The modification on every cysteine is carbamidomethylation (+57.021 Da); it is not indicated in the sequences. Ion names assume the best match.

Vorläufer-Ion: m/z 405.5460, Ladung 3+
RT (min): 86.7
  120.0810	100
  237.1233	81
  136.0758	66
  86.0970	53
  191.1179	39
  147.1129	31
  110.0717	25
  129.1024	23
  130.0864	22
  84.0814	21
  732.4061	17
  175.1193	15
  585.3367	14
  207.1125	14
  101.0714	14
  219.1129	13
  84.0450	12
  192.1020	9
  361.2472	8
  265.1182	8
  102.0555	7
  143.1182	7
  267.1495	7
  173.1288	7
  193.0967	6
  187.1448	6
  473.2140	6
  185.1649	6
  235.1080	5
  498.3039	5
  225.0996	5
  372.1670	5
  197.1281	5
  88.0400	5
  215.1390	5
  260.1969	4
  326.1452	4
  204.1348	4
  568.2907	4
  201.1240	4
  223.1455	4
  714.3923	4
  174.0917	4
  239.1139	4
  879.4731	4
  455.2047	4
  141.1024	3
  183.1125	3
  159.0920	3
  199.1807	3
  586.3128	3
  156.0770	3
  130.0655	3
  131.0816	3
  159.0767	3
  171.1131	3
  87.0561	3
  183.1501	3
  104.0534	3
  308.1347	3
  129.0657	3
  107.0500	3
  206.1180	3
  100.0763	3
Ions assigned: 147.11 [y1+], 260.20 [y2+], 361.25 [y3+], 498.30 [y4+], 585.34 [y5+], 732.41 [y6+], 879.47 [y7+], 265.12 [b2+], 129.10 [y1-H2O+], 130.09 [y1-NH3+], 714.39 [y6-H2O+], 237.12 [a2+], 187.14 [int TI-CO], 191.12 [int AF-CO], 197.13 [int TI-H2O], 207.11 [int YA-CO], 215.14 [int TI], 219.11 [int AF], 225.10 [int SH], 235.11 [int YA], 239.11 [int HT], 308.13 [int SHT-H2O], 326.15 [int SHT], 372.17 [int FSH], 473.21 [int FSHT], 84.08 [Imm-K-NH3], 86.10 [Imm-L/I], 110.07 [Imm-H], 120.08 [Imm-F], 136.08 [Imm-Y]
Plausible peptides: {"TYAFFSHTIK": "99%"}
Molecular formula: C59H83N13O15
Matched intensity: 78%
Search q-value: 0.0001
Neutral mass: 1213.616 Da

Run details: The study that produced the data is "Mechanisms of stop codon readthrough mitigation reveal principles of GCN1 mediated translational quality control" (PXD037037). Species listed for the study: Caenorhabditis elegans and Homo sapiens. The study examines how metazoan cells clear proteins made by stop codon readthrough into the 3′UTR, involving the BAG6 chaperone complex and the ribosome collision sensor GCN1. Proteomics covers affinity pull-downs (GFP-Trap interactome and mRNA pull-down of a YFP reporter) from C. elegans and samples from human HEK293 cells. Digestion protease: trypsin. The spectra come from Q Exactive HF, and fragmentation was by HCD.